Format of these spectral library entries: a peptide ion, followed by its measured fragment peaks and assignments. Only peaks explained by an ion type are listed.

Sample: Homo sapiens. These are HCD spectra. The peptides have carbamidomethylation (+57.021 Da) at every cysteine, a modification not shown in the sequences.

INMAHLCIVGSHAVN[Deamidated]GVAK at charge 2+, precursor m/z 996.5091
147.113 / 68 y1,
218.150 / 225 y2,
228.134 / 312 b2,
251.152 / 58 int(HL),
359.175 / 201 b3,
374.239 / 736 y4,
430.209 / 82 b4,
489.267 / 1000 y5,
539.276 / 231 a5,
567.270 / 671 b5,
588.340 / 314 y6,
652.361 / 75 a6,
659.370 / 262 y7,
680.355 / 595 b6,
702.845 / 164 b13 2+,
752.382 / 83 b14 2+,
781.907 / 460 y15 2+,
796.436 / 74 y8,
809.886 / 164 b15 2+,
817.420 / 193 y16 2+,
838.411 / 262 b16 2+,
840.387 / 313 b7,
873.940 / 103 y17-H2O 2+,
882.948 / 179 y17 2+,
883.463 / 262 y9,
887.941 / 172 b17 2+,
923.453 / 235 b18 2+,
940.479 / 512 y10,
953.471 / 213 b8,
987.513 / 381 parent-H2O 2+,
1039.554 / 283 y11,
1052.538 / 469 b9,
1152.629 / 164 y12,
1196.589 / 93 b11,
1312.666 / 664 y13,
1404.699 / 286 b13,
1425.751 / 494 y14,
1503.745 / 423 b14,
1562.814 / 94 y15,
1618.771 / 246 b15
Confidence in the match: 99%